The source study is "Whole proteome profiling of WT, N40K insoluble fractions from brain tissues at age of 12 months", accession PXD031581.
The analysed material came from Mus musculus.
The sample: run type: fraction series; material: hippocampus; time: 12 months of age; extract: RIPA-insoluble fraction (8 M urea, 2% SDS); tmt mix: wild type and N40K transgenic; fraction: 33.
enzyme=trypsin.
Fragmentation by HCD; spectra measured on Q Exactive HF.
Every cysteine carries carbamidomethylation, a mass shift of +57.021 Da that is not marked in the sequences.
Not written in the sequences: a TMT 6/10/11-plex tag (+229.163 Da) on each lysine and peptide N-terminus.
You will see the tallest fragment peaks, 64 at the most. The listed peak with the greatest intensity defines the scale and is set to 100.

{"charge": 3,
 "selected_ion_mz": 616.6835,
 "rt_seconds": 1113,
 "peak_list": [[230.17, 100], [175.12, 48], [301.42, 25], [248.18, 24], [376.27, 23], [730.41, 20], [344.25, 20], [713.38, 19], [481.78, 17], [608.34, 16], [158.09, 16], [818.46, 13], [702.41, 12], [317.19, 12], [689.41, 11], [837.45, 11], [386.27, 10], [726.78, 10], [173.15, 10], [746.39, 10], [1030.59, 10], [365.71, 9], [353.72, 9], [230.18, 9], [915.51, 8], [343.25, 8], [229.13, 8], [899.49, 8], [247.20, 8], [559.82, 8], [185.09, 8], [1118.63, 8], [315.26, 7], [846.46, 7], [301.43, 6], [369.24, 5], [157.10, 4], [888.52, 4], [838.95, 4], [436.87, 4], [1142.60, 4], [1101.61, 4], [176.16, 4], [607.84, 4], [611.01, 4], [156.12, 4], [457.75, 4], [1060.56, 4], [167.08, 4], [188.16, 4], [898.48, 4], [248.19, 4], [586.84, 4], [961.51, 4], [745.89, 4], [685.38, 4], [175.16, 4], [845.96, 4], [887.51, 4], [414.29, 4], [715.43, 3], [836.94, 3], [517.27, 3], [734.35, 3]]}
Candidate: RASGEPSVESSRK (probable)
Modifications: only the fixed ones; Calculated mass: 1847.0267 Da; Precursor error: +1.1 ppm; Protein: Dihydropyrimidinase-related protein 2 (Dpysl2, A0AAQ4VMY7); Protein positions: 84-96; Taxon: Mus musculus; Order not fixed by the main ion series: A2-E5, P6-S7, V8-E9, S10-R12
Matched peaks: 376.27: y1; 353.72: y4++; 1118.63: y8; 559.82: y8++; 386.27: b1; 730.41: b5; 365.71: b5++; 457.75: b7++; 1142.60: b9; 689.41: y4-NH3; 818.46: y5-NH3; 1101.61: y8-NH3; 713.38: b5-NH3; 702.41: a5; 611.01: p-NH3+++; 230.17: tag ion